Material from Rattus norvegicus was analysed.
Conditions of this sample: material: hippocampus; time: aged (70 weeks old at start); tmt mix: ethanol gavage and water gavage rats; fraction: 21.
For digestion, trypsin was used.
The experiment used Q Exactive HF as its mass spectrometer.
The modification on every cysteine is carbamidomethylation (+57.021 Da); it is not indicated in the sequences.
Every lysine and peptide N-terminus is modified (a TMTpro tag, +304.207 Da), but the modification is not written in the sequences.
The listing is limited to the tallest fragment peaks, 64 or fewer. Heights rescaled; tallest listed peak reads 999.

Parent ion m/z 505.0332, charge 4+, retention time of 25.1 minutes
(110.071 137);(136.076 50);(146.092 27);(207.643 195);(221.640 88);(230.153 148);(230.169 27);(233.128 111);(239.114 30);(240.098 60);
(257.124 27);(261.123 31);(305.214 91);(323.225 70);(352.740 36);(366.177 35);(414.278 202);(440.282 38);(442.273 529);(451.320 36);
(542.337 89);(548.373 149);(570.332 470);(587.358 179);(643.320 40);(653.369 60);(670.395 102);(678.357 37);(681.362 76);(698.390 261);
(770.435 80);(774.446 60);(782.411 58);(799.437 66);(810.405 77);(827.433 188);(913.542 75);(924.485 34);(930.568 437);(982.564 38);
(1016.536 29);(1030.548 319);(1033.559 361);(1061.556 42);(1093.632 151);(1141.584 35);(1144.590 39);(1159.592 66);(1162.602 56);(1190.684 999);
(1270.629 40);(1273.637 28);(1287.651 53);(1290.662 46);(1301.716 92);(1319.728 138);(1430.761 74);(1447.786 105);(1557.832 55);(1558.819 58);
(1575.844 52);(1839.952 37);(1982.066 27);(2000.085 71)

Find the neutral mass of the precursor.
In daltons, 2016.104, from (m/z − 1.00728) × 4.

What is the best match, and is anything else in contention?
1. HQQEPYPERPK, confident

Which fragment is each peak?
| m/z | ion |
|---|---|
| 451.320 | y1 |
| 548.373 | y2 |
| 352.740 | y3 2+ |
| 930.568 | y5 |
| 1093.632 | y6 |
| 1190.684 | y7 |
| 1319.728 | y8 |
| 1447.786 | y9 |
| 1575.844 | y10 |
| 442.273 | b1 |
| 221.640 | b1 2+ |
| 570.332 | b2 |
| 698.390 | b3 |
| 827.433 | b4 |
| 924.485 | b5 |
| 913.542 | y5-NH3 |
| 1301.716 | y8-H2O |
| 1430.761 | y9-NH3 |
| 1557.832 | y10-H2O |
| 1558.819 | y10-NH3 |
| 681.362 | b3-NH3 |
| 810.405 | b4-NH3 |
| 414.278 | a1 |
| 542.337 | a2 |
| 670.395 | a3 |
| 799.437 | a4 |
| 233.128 | int. PY-CO |
| 257.124 | int. QQ |
| 261.123 | int. PY |
| 643.320 | int. PYPER |
| 110.071 | imm. H |
| 136.076 | imm. Y |
| 305.214 | intact tag |

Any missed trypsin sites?
None.

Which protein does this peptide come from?
Centrosomal protein 170B (Cep170b, D4A1G8), residues 186 to 196.